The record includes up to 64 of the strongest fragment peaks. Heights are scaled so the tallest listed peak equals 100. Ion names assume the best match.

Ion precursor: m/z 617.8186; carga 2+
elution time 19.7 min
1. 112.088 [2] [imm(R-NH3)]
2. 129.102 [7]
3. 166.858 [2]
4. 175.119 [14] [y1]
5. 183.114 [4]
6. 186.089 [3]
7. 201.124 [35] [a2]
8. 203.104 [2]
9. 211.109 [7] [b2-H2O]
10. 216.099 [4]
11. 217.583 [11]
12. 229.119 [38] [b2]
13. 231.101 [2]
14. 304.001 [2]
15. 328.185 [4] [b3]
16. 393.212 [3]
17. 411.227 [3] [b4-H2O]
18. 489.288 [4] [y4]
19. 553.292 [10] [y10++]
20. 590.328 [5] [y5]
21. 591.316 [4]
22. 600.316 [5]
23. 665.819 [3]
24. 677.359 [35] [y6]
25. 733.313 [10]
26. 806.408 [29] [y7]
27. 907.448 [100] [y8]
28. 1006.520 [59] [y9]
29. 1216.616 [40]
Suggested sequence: EVVTESTGKER - very high
Mods: none
Chemical formula: C50H87N15O21
Monoisotopic mass: 1233.6201 Da
Precursor mass error: +2.1 ppm
Explained intensity: 77%
Bonds covered: 8 of 10
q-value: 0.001

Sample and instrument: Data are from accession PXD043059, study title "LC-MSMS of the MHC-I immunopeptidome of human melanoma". The sample derives from Homo sapiens. Sample conditions: extract: MHC class I immunoprecipitated peptides. The peptides were measured without protease digestion. The instrument was orbitrap.